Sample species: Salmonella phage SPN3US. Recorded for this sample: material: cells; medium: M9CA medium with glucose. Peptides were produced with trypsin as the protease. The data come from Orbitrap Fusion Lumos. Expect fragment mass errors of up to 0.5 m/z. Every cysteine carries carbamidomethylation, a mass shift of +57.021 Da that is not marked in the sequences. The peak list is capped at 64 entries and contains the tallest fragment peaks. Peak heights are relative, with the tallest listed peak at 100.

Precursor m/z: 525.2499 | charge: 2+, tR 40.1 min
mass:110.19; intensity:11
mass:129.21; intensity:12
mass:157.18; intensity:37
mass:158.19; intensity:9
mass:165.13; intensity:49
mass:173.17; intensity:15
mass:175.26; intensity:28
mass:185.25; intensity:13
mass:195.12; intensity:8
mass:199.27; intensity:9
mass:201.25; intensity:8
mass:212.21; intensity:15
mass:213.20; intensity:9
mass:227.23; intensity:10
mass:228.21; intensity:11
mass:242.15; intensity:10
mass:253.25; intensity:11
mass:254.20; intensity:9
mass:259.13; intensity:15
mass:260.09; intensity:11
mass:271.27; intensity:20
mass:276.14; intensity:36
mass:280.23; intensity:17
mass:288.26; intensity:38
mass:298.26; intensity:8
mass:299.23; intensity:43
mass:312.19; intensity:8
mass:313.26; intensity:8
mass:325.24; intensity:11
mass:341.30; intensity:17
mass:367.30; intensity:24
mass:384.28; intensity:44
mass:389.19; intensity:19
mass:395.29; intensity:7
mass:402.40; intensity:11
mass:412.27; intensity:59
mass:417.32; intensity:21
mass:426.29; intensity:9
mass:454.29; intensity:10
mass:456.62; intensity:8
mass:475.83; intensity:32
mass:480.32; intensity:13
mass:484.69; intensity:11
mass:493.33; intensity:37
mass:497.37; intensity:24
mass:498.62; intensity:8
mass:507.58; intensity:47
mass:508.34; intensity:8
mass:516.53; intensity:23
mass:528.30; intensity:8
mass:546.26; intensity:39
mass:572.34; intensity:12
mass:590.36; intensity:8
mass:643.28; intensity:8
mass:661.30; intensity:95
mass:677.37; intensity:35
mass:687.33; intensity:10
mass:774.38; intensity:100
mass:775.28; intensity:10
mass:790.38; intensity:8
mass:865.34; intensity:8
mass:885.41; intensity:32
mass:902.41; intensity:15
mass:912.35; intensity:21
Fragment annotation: 175.26 y1 +R, 288.26 y2 +L, 417.32 y3 +E, 546.26 y4 +E, 661.30 y5 +D, 774.38 y6 +L, 902.41 y7 +Q, 276.14 b2 +M[+15.9949]Q, 389.19 b3 +L, 157.18 y1-H2O, 528.30 y4-H2O, 643.28 y5-H2O, 259.13 b2-NH3, 516.53 precursor-H2O^2, 775.28 y6+i
Rank 1: M[+15.9949]QLDEELR, 99%
Monoisotopic mass: 1048.4859 Da; Matched intensity: 37%; Cleavages seen: 7 of 7; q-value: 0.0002; Residues whose order the peaks leave open: none